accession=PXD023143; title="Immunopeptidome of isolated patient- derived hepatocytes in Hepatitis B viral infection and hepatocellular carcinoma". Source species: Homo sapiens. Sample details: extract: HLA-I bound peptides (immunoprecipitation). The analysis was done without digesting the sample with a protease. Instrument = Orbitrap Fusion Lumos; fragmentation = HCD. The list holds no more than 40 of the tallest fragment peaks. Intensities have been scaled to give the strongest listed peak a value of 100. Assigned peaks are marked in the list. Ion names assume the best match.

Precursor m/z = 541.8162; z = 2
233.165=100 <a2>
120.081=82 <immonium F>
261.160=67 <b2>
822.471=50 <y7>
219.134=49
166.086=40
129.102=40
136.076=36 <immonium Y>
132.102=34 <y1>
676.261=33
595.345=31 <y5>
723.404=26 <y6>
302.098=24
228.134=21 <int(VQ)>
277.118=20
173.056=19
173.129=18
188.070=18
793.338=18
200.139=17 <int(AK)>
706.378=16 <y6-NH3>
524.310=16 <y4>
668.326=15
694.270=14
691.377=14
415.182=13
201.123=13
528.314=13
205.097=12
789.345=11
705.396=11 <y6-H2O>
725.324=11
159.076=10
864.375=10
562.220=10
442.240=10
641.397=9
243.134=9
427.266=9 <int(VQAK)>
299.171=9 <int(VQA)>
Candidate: FLVQAKTYL
Confidence: confident
Runners-up: none found
Modifications: none | Elemental formula: C53H83N11O13 | Calculated mass: 1081.6172 Da | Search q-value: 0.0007 | Protein's organism: Homo sapiens | Precursor neutral mass: 1081.618 Da | Order not shown by the fragments: F1-L2, K6-Y8